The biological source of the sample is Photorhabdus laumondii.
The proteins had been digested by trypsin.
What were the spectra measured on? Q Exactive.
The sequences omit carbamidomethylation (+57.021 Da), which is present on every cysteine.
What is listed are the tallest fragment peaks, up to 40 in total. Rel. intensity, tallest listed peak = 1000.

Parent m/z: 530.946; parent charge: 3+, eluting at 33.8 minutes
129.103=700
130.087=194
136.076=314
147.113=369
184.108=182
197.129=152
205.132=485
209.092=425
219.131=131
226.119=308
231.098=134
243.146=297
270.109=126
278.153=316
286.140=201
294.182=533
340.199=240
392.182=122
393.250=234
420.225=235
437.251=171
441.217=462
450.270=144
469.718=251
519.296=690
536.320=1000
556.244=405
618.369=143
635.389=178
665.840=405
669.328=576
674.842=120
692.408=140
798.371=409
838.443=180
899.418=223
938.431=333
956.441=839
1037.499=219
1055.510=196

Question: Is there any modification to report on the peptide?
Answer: No, none to report.

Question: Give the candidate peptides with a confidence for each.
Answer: NKPPVVGTELDYMK (secure, 99%)

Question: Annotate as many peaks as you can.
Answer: {"536.320": "b5", "956.441": "y8", "129.103": "y1-H2O", "519.296": "b5-NH3", "669.328": "y5", "294.182": "int(PPV)", "441.217": "y3", "798.371": "y6", "556.244": "y4", "665.840": "y12-H2O++", "147.113": "y1", "938.431": "y8-H2O", "278.153": "y2", "136.076": "Imm-Y", "226.119": "b2-NH3", "243.146": "b2", "469.718": "y8-H2O++", "340.199": "b3", "420.225": "b4-NH3", "393.250": "int(PPVV)", "899.418": "y7", "1037.499": "y9-H2O", "1055.510": "y9", "130.087": "y1-NH3", "635.389": "b6", "437.251": "b4", "197.129": "int(PV)", "450.270": "int(PPVVG)", "692.408": "b7", "231.098": "int(TE)", "219.131": "b4++", "270.109": "y4-NH3++", "392.182": "int(LDY)", "674.842": "y12++"}

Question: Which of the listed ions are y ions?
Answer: y1, y2, y3, y4, y5, y6, y7, y8, y9 and y12.

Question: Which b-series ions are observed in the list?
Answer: b2, b3, b4, b5, b6 and b7.

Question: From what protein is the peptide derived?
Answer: dTDP-4-amino-4,6-dideoxygalactose transaminase (rffA, A0A6L9JN41), residues 5 to 18.

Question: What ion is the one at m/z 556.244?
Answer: m/z 556.244 represents y4, namely the last 4 residues (DYMK), charge 1+.